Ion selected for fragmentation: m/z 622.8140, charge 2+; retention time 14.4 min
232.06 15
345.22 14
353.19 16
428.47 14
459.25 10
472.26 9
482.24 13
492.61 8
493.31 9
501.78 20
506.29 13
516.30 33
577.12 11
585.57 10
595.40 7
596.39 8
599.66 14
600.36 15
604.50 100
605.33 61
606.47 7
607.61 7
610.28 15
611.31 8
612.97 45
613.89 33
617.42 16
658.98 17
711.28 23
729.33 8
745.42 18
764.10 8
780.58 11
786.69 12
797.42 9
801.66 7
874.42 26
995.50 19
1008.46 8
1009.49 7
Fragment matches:
y2: 232.06
y3: 345.22
y4: 459.25
y5: 516.30
y6: 617.42
y7: 745.42
y8: 874.42
y9²⁺: 501.78
b6: 729.33
y6-NH3: 600.36
b3-H2O: 353.19
b4-H2O: 482.24
b5-H2O: 610.28
b6-H2O: 711.28
b9-H2O: 995.50
a4: 472.26
Shortlist:
1) ELQEQTGNLGR	near certain, 99%
Molecular formula: C50H85N17O20
Calculated mass: 1243.6157 Da
Error: -1.8 ppm
Matched intensity: 38%
Cleavages seen: 8 of 10

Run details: This one is from Rattus norvegicus. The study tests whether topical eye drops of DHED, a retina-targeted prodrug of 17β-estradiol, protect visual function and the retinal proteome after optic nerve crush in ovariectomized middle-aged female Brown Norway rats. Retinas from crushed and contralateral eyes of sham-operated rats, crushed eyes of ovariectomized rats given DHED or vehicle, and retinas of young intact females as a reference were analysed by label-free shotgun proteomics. Enzymatic digestion was performed using trypsin. Measured on LTQ Orbitrap Velos. Expect fragment mass errors of up to 0.5 m/z.